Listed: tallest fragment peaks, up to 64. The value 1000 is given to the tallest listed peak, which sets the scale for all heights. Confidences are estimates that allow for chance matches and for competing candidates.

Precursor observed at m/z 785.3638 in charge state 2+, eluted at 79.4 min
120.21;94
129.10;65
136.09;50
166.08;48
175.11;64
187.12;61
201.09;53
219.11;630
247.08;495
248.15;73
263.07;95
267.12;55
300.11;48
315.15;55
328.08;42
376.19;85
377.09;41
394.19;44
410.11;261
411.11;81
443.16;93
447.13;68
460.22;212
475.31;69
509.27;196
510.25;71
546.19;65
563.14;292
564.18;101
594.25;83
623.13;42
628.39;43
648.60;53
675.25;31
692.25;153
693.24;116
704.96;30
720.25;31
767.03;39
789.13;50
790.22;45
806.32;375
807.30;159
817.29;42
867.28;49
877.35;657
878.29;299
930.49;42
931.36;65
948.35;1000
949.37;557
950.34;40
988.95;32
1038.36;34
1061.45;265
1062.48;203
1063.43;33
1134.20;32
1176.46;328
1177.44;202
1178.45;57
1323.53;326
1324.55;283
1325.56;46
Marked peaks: imm(F) at 120.21; y1+ at 175.11; a2+ at 219.11; b2+ at 247.08; b3-H2O+ at 376.19; b3+ at 394.19; y4-NH3+ at 443.16; y4+ at 460.22; b4+ at 509.27; b4+ isotope at 510.25; y5-NH3+ at 546.19; y5+ at 563.14; y5+ isotope at 564.18; a5+ at 594.25; y6+ at 692.25; y7+ at 806.32; y7+ isotope at 807.30; y8+ at 877.35; y9-H2O+ at 930.49; y9-NH3+ at 931.36; y9+ at 948.35; y9+ isotope at 949.37; y10+ at 1061.45; y10+ isotope at 1062.48; y11+ at 1176.46; y11+ isotope at 1177.44; y12+ at 1323.53; y12+ isotope at 1324.55
Leading candidate: VFFDIAANECPMGR - very high
Mods: none; Calculated mass: 1568.7116 Da; Error: +0.9 ppm; Matched intensity: 76%; Cleavages seen: 10 of 13; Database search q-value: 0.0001; Source protein: Peptidyl-prolyl cis-trans isomerase (ppia.S, Q8AVP8); Residues: 6-19; Neutral mass: 1568.713 Da; Order taken from the database: V1-F2, P11-G13

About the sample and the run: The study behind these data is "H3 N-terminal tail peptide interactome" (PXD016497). The sample was sourced from Xenopus laevis. Recorded for this sample: material: egg extract; extract: biotinylated H3.3 N-terminal tail peptide pull-down, streptavidin beads. For digestion, trypsin was used. For these measurements the instrument was Orbitrap Fusion and fragmentation was done by HCD. Fragment masses are of low resolution, good to about 0.5 m/z.